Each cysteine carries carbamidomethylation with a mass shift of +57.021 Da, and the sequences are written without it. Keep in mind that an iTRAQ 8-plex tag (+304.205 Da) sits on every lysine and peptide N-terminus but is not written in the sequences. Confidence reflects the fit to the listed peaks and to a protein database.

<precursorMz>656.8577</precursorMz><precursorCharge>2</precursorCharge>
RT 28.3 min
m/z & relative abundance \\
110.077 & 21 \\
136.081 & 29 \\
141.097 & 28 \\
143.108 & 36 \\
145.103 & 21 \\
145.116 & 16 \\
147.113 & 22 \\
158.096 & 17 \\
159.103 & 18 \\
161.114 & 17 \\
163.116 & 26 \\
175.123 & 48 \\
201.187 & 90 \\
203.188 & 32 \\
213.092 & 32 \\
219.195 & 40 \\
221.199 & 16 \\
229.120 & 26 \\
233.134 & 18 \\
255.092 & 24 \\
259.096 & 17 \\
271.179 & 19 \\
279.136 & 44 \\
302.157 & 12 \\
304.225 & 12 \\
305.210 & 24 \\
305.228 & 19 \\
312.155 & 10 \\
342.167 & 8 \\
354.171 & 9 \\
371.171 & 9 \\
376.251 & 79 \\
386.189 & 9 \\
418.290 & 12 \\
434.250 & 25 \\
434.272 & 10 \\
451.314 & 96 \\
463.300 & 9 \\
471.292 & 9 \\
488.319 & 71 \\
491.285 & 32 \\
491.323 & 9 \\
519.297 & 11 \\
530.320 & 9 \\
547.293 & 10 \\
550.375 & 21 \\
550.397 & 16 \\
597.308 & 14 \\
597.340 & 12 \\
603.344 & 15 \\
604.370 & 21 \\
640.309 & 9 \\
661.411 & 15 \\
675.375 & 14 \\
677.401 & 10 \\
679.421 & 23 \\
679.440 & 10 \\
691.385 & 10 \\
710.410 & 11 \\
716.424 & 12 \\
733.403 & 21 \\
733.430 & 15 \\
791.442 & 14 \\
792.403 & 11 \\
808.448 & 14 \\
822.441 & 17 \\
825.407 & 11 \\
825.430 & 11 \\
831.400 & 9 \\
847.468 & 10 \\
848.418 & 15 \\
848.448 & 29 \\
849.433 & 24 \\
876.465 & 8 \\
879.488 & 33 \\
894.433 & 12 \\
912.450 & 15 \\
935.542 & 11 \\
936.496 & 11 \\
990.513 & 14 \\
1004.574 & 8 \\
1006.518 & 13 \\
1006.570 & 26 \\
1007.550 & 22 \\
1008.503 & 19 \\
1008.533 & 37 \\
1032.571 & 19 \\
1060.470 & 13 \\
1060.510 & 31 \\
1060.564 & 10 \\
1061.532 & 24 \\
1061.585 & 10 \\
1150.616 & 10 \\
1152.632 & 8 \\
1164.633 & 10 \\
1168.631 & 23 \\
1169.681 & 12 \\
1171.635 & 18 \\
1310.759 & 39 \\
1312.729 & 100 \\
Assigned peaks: 1312.73 (parent) | 488.32 (y4) | 879.49 (y7) | 434.25 (b1) | 305.21 (cleaved tag) | 1007.55 (b6-H2O) | 271.18 (y2-NH3) | 603.34 (y5) | 912.45 (b5) | 597.31 (b2) | 716.42 (y6) | 894.43 (b5-H2O) | 710.41 (b3) | 825.43 (b4) | 471.29 (y4-NH3)
Peptide matches:
#1 EYLDSLIR (90%)
Matched intensity: 19%
Backbone bonds with an ion: 5 of 7
Observed mass: 1311.701 Da

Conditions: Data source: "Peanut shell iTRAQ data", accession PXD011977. The sample analysed here came from Arachis hypogaea. Sample conditions: run type: fraction series; material: shell; extract: high-pH reversed-phase peptide fraction; itraq channels: mixed treatment conditions. Protease for the digest: trypsin. What were the spectra measured on? TripleTOF 5600.